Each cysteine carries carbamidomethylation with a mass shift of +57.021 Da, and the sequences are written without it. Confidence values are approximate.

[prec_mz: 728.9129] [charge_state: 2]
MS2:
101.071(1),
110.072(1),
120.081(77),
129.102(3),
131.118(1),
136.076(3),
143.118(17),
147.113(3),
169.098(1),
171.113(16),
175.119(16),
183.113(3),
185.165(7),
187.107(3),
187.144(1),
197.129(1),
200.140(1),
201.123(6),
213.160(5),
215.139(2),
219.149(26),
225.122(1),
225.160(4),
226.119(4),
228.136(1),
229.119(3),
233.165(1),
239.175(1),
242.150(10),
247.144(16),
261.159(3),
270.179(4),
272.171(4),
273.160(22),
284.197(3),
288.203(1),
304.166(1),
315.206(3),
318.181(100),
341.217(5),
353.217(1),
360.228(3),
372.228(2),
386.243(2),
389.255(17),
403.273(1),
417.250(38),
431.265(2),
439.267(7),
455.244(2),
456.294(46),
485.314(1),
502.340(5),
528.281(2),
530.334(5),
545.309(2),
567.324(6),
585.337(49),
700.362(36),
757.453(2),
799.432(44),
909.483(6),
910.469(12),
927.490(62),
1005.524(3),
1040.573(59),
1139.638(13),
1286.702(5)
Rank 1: GIFVIQVDEPALR (high)
PTMs: none
Chemical formula: C67H109N17O19
Monoisotopic mass: 1455.8086 Da
Bond coverage: 10 of 12
Neutral mass: 1455.811 Da
Order taken from the database: G1-I2, P10-A11
Interpreted peaks: 175.119 -> y1, 288.203 -> y2, 456.294 -> y4, 585.337 -> y5, 700.362 -> y6, 799.432 -> y7, 927.490 -> y8, 1040.573 -> y9, 1139.638 -> y10, 1286.702 -> y11, 171.113 -> b2, 318.181 -> b3, 417.250 -> b4, 530.334 -> b5, 757.453 -> b7, 439.267 -> y4-NH3, 567.324 -> y5-H2O, 909.483 -> y8-H2O, 910.469 -> y8-NH3, 455.244 -> y8-H2O²⁺, 143.118 -> a2, 389.255 -> a4, 502.340 -> a5, 169.098 -> int PA, 185.165 -> int VI-CO, 200.140 -> int QV-CO, 213.160 -> int VI, 219.149 -> int FV-CO, 228.136 -> int QV, 233.165 -> int IF-CO, 242.150 -> int IQ, 247.144 -> int FV, 261.159 -> int IF, 341.217 -> int VIQ, 360.228 -> int IFV, 101.071 -> imm(Q), 120.081 -> imm(F)

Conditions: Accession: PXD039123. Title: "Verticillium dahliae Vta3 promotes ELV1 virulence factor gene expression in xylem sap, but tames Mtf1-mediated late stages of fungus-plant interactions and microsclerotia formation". Sample species: Verticillium dahliae JR2. Recorded for this sample: strain: JR2; material: mycelium; medium: potato dextrose medium; time: 5 days growth; extract: GFP-Trap pull-down eluate. The protease used was trypsin. Instrument = Q Exactive HF. Fragment m/z values are singly charged equivalents where a charge could be assigned, and as recorded otherwise.